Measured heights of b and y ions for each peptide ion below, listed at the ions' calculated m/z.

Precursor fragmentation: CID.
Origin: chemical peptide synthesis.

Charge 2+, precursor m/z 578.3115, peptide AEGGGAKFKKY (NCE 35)
182.081 | 2.0 <y1>
201.087 | 7.0 <b2>
258.108 | 2.0 <b3>
310.176 | 24.0 <y2>
421.250 | 2.0 <y7++>
423.727 | 1.0 <b9++>
438.271 | 3.0 <y3>
443.188 | 9.0 <b6>
478.272 | 93.0 <y9++>
487.775 | 100.0 <b10++>
571.283 | 5.0 <b7>
585.340 | 2.0 <y4>
713.434 | 6.0 <y5>
718.352 | 12.0 <b8>
784.472 | 1.0 <y6>
841.493 | 3.0 <y7>
846.447 | 37.0 <b9>
955.536 | 11.0 <y9>
974.542 | 2.0 <b10>

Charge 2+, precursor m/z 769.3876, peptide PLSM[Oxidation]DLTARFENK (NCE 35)
261.156 | 16.7 <y2>
537.267 | 16.7 <y4>
560.238 | 41.7 <b5>
574.792 | 8.3 <b10++>
639.313 | 25.0 <b11++>
664.319 | 100.0 <y11++>
673.323 | 16.7 <b6>
693.368 | 25.0 <y5>
696.335 | 83.3 <b12++>
720.861 | 25.0 <y12++>
845.407 | 16.7 <b8>
865.453 | 25.0 <y7>
978.537 | 66.7 <y8>
1001.508 | 16.7 <b9>
1093.564 | 16.7 <y9>
1277.620 | 58.3 <b11>
1327.631 | 16.7 <y11>

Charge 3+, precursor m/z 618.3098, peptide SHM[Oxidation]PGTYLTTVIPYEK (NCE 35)
225.098 | 2.0 <b2>
372.134 | 2.0 <b3>
425.239 | 4.1 <y7++>
452.205 | 22.4 <b8++>
475.763 | 12.2 <y8++>
502.729 | 16.3 <b9++>
532.305 | 4.1 <y9++>
536.271 | 57.1 <y4>
553.253 | 30.6 <b10++>
602.787 | 46.9 <b11++>
627.255 | 2.0 <b6>
649.356 | 100.0 <y5>
659.329 | 69.4 <b12++>
748.424 | 36.7 <y6>
790.319 | 6.1 <b7>
849.472 | 20.4 <y7>
853.908 | 16.3 <b15++>
903.403 | 10.2 <b8>
950.519 | 14.3 <y8>
1004.451 | 4.1 <b9>

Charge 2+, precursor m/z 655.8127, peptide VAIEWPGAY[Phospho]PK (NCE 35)
244.166 | 7.0 <y2>
284.197 | 7.0 <b3>
356.657 | 2.0 <y6++>
413.239 | 15.0 <b4>
449.697 | 6.0 <y7++>
487.195 | 11.0 <y3>
514.218 | 2.0 <y8++>
558.232 | 2.0 <y4>
570.760 | 72.0 <y9++>
599.319 | 36.0 <b5>
606.278 | 8.0 <y10++>
615.254 | 15.0 <y5>
696.372 | 4.0 <b6>
712.307 | 100.0 <y6>
824.430 | 7.0 <b8>
898.386 | 57.0 <y7>
1027.428 | 22.0 <y8>
1067.460 | 14.0 <b9>
1140.513 | 12.0 <y9>
1211.550 | 1.0 <y10>

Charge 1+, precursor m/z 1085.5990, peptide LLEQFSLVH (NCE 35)
356.218 | 3.0 <b3>
368.229 | 4.0 <y3>
455.261 | 11.0 <y4>
484.277 | 6.0 <b4>
602.330 | 12.0 <y5>
631.345 | 11.0 <b5>
718.377 | 18.0 <b6>
730.388 | 17.0 <y6>
831.461 | 42.0 <b7>
859.431 | 17.0 <y7>
930.529 | 100.0 <b8>
972.515 | 2.0 <y8>

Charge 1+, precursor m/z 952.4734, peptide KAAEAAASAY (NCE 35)
340.150 | 1.0 <y3>
400.219 | 3.0 <b4>
471.256 | 9.0 <b5>
542.293 | 13.0 <b6>
553.262 | 2.0 <y6>
613.330 | 38.0 <b7>
682.304 | 13.0 <y7>
700.362 | 34.0 <b8>
753.341 | 27.0 <y8>
771.400 | 100.0 <b9>

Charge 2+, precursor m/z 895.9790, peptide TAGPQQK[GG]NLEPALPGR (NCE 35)
329.193 | 46.0 <y3>
442.277 | 6.0 <y4>
513.314 | 2.0 <y5>
583.283 | 2.0 <b6>
610.367 | 100.0 <y6>
675.344 | 1.0 <b12++>
739.410 | 15.0 <y7>
781.426 | 8.0 <y13++>
809.937 | 25.0 <y14++>
825.421 | 7.0 <b7>
845.455 | 2.0 <y15++>
852.494 | 5.0 <y8>
939.464 | 3.0 <b8>
966.537 | 11.0 <y9>
1052.548 | 9.0 <b9>
1181.591 | 41.0 <b10>
1208.675 | 6.0 <y10>
1336.733 | 4.0 <y11>
1349.681 | 4.0 <b12>
1462.765 | 40.0 <b13>
1464.792 | 6.0 <y12>
1616.839 | 1.0 <b15>

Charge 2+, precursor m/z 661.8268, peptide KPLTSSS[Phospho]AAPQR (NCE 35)
226.155 | 40.0 <b2>
303.178 | 2.0 <y2>
339.239 | 6.0 <b3>
355.155 | 2.0 <y6++>
391.178 | 2.0 <b7++>
400.230 | 100.0 <y3>
426.697 | 32.0 <b8++>
440.287 | 10.0 <b4>
442.187 | 2.0 <y8++>
462.215 | 1.0 <b9++>
471.267 | 25.0 <y4>
510.742 | 3.0 <b10++>
527.319 | 8.0 <b5>
542.305 | 36.0 <y5>
549.253 | 16.0 <y10++>
574.771 | 4.0 <b11++>
597.779 | 51.0 <y11++>
614.351 | 17.0 <b6>
709.303 | 5.0 <y6>
781.349 | 7.0 <b7>
796.335 | 5.0 <y7>
852.386 | 8.0 <b8>
883.367 | 11.0 <y8>
923.423 | 41.0 <b9>
984.415 | 26.0 <y9>
1020.476 | 2.0 <b10>
1097.499 | 63.0 <y10>
1148.535 | 3.0 <b11>
1194.551 | 8.0 <y11>

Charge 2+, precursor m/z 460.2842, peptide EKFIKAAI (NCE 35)
132.102 | 3.0 <y1>
203.139 | 7.0 <y2>
258.145 | 7.0 <b2>
274.176 | 4.0 <y3>
331.715 | 2.0 <y6++>
359.218 | 2.0 <b6++>
394.737 | 17.0 <b7++>
395.763 | 30.0 <y7++>
402.271 | 41.0 <y4>
405.213 | 13.0 <b3>
515.355 | 31.0 <y5>
518.297 | 6.0 <b4>
646.392 | 4.0 <b5>
662.424 | 100.0 <y6>
717.429 | 3.0 <b6>
788.466 | 10.0 <b7>

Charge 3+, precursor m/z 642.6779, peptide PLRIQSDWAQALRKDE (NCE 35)
263.087 | 3.0 <y2>
274.145 | 2.0 <y4++>
330.687 | 1.0 <y5++>
348.214 | 3.0 <b6++>
366.206 | 5.0 <y6++>
391.182 | 4.0 <y3>
430.235 | 8.0 <y7++>
465.754 | 10.0 <y8++>
498.767 | 5.0 <b8++>
534.285 | 5.0 <b9++>
547.283 | 10.0 <y4>
558.793 | 98.0 <y9++>
598.315 | 4.0 <b10++>
616.307 | 5.0 <y10++>
633.833 | 6.0 <b11++>
660.367 | 21.0 <y5>
695.420 | 20.0 <b6>
731.405 | 39.0 <y6>
768.426 | 14.0 <b13++>
810.447 | 100.0 <b7>
832.473 | 29.0 <b14++>
859.463 | 32.0 <y7>
889.987 | 10.0 <b15++>
930.500 | 16.0 <y8>
996.526 | 15.0 <b8>
1067.563 | 17.0 <b9>
1116.580 | 2.0 <y9>
1195.622 | 2.0 <b10>

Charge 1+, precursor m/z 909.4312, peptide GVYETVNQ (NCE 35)
360.188 | 3.1 <y3>
449.203 | 6.2 <b4>
461.235 | 10.9 <y4>
550.251 | 18.8 <b5>
590.278 | 9.4 <y5>
649.319 | 100.0 <b6>
753.341 | 23.4 <y6>
763.362 | 31.2 <b7>

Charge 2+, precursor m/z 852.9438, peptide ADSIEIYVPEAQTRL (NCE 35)
387.187 | 1.0 <b4>
389.251 | 1.0 <y3>
516.230 | 4.0 <b5>
517.309 | 3.0 <y4>
588.346 | 7.0 <y5>
629.314 | 8.0 <b6>
716.396 | 1.0 <y12++>
717.389 | 2.0 <y6>
759.912 | 3.0 <y13++>
787.396 | 6.0 <b14++>
792.377 | 13.0 <b7>
814.442 | 100.0 <y7>
817.425 | 2.0 <y14++>
891.446 | 27.0 <b8>
913.510 | 25.0 <y8>
1076.573 | 28.0 <y9>
1117.541 | 2.0 <b10>
1188.578 | 1.0 <b11>
1189.658 | 8.0 <y10>
1316.637 | 1.0 <b12>
1318.700 | 4.0 <y11>